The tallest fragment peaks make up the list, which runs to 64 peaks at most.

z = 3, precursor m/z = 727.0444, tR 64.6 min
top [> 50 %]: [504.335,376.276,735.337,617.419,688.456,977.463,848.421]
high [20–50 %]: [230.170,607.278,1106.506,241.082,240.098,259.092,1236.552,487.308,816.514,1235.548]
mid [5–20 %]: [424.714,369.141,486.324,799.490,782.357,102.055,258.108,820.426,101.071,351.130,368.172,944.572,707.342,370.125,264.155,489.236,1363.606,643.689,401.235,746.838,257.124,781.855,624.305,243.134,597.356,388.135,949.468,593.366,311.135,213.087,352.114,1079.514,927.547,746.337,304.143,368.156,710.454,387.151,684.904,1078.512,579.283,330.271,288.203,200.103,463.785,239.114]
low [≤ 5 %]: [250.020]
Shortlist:
1) (+229.16)-C(+45.99)K(+100.02)QLEEEQQALQK(+229.16), highly likely, 90%
Modifications: a TMT 6/10/11-plex tag on the N-terminus, methylthio (MMTS) blocking on C1, succinylation on K2 and a TMT 6/10/11-plex tag on K13
Precursor mass error: +2.2 ppm
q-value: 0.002
Protein match: Tropomyosin beta chain (Tpm2, P58774)
Position in protein: 36-48
Species: Mus musculus
Measured neutral mass: 2178.111 Da
Residues the ladder does not order: C1-K2
Peaks accounted for: imm(Q) at 101.071 | imm(E) at 102.055 | internal-QA at 200.103 | whole tag at 230.170 | internal-EQ-18 at 240.098 | internal-EE-18 at 241.082 | internal-LE at 243.134 | internal-QQ at 257.124 | internal-EQ at 258.108 | internal-EE at 259.092 | b2^2+ at 304.143 | b3^2+ at 368.172 | internal-EEQ-18 at 369.141 | internal-EEE-18 at 370.125 | y1 at 376.276 | internal-EEQ at 387.151 | internal-EEE at 388.135 | b4^2+ at 424.714 | y2-18 at 486.324 | y2-17 at 487.308 | b5^2+ at 489.236 | y2 at 504.335 | a2 at 579.283 | b2 at 607.278 | y3 at 617.419 | y4 at 688.456 | a3 at 707.342 | b3 at 735.337 | b9^2+ at 746.337 | b9^2+ M+1 at 746.838 | b10^2+ at 781.855 | b10^2+ M+1 at 782.357 | y5-17 at 799.490 | y5 at 816.514 | a4 at 820.426 | b4 at 848.421 | y6-17 at 927.547 | y6 at 944.572 | a5 at 949.468 | b5 at 977.463 | a6 at 1078.512 | a6 M+1 at 1079.514 | b6 at 1106.506 | b7 at 1235.548 | b7 M+1 at 1236.552 | b8 at 1363.606

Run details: Biological source: Mus musculus. Sample conditions: strain: C57BL/6J; material: quadriceps muscle; extract: TiO2 phosphopeptide enrichment (acetyl-lysine flow-through); sex: male; mixed groups: young, aged, aged + Corylin, pooled reference. The peptides come from proteins digested with trypsin. The mass spectrometer was Orbitrap Fusion Lumos.